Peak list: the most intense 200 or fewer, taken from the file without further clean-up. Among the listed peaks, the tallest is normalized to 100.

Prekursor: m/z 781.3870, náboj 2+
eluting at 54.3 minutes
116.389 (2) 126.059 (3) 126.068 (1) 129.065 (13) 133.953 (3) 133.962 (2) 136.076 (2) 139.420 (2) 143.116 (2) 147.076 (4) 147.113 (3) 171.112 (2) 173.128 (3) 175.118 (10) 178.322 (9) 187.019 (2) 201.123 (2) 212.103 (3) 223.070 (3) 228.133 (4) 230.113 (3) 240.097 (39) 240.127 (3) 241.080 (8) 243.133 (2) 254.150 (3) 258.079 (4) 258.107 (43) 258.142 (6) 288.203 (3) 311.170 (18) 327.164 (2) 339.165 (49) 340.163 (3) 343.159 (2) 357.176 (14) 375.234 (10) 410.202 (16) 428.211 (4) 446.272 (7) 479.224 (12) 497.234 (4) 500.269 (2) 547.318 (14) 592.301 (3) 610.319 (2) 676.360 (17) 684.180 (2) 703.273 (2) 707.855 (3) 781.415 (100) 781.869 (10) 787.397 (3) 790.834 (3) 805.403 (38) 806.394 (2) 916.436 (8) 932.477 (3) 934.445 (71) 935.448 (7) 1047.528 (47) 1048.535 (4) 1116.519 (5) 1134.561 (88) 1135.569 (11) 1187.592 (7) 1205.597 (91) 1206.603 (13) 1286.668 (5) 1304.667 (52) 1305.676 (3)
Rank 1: EQVASLEEETASLR (confidence 99%)
Modifications: none; Molecular formula: C64H108N18O27; Precursor error: -2.4 ppm; Explained intensity: 75%; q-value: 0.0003; Stretches of unproven order: E1-Q2
Fragment matches: 143.116 (int VA-CO), 171.112 (int VA), 173.128 (int SL-CO), 175.118 (y(1)), 201.123 (int SL), 228.133 (int QV), 230.113 (a(2)), 240.097 (b(2)-H2O), 241.080 (b(2)-NH3), 243.133 (int LE), 258.107 (b(2)), 258.142 (int VAS), 288.203 (y(2)), 339.165 (b(3)-H2O), 357.176 (b(3)), 375.234 (y(3)), 410.202 (b(4)-H2O), 428.211 (b(4)), 446.272 (y(4)), 497.234 (b(5)-H2O), 547.318 (y(5)), 610.319 (b(6)-H2O), 676.360 (y(6)), 707.855 (y(13)-H2O²⁺), 787.397 (y(7)-H2O), 805.403 (y(7)), 916.436 (y(8)-H2O), 934.445 (y(8)), 935.448 (y(8)+i), 1047.528 (y(9)), 1048.535 (y(9)+i), 1134.561 (y(10)), 1135.569 (y(10)+i), 1187.592 (y(11)-H2O), 1205.597 (y(11)), 1206.603 (y(11)+i), 1304.667 (y(12)), 1305.676 (y(12)+i)

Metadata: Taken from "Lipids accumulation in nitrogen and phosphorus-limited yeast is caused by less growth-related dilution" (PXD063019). Species listed for the study: Yarrowia lipolytica and Rhodotorula toruloides. Experimental condition: strain: IFO0880; material: cells; method: label-free data-dependent acquisition, Orbitrap Fusion Lumos. The digestion used trypsin. The experiment used HCD for fragmentation.